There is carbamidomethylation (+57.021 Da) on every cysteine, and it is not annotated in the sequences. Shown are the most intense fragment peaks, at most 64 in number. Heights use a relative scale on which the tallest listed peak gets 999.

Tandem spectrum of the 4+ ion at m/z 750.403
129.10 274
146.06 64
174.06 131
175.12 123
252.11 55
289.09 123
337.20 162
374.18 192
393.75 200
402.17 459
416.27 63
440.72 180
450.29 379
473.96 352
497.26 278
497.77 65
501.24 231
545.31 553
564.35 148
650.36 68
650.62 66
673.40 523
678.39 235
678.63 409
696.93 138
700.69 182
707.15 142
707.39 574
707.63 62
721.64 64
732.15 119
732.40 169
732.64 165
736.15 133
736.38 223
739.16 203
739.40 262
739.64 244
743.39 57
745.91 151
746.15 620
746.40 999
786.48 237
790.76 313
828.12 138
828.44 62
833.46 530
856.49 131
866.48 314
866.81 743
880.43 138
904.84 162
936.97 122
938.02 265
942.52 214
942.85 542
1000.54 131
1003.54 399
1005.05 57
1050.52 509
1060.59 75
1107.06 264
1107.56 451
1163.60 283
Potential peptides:
1. (ac)-MDLVKNHLMYAVREEVEILKEQIR (confidence 99%)
Mods: acetylation on the N-terminus; Calculated mass: 2997.5780 Da; Source protein: TSC22 domain family protein 3 (TSC22D3, Q99576); Residues: 58-81; Taxon: Homo sapiens; Order not fixed by the main ion series: N6-H7, A11-E15, V16-E17, Q22-I23
Annotation: 175.12 is y1 | 416.27 is y3 | 545.31 is y4 | 673.40 is y5 | 337.20 is y5²⁺ | 786.48 is y6 | 393.75 is y6²⁺ | 450.29 is y7²⁺ | 564.35 is y9²⁺ | 856.49 is y14²⁺ | 938.02 is y15²⁺ | 1003.54 is y16²⁺ | 790.76 is y19³⁺ | 833.46 is y20³⁺ | 866.48 is y21³⁺ | 678.39 is y22⁴⁺ | 942.52 is y23³⁺ | 174.06 is b1 | 289.09 is b2 | 402.17 is b3 | 501.24 is b4 | 880.43 is b7 | 440.72 is b7²⁺ | 497.26 is b8²⁺ | 1050.52 is b17²⁺ | 700.69 is b17³⁺ | 1107.06 is b18²⁺ | 1163.60 is b19²⁺ | 146.06 is a1 | 374.18 is a3 | 745.91 is precursor-H2O⁴⁺ | 746.15 is precursor-NH3⁴⁺ | 252.11 is internal-NH | 678.63 is y22⁴⁺ M+1 | 746.40 is precursor-NH3⁴⁺ M+1 | 866.81 is y21³⁺ M+1 | 942.85 is y23³⁺ M+1 | 1107.56 is b18²⁺ M+1

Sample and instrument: Origin (species): Homo sapiens. Fragmentation was done with HCD.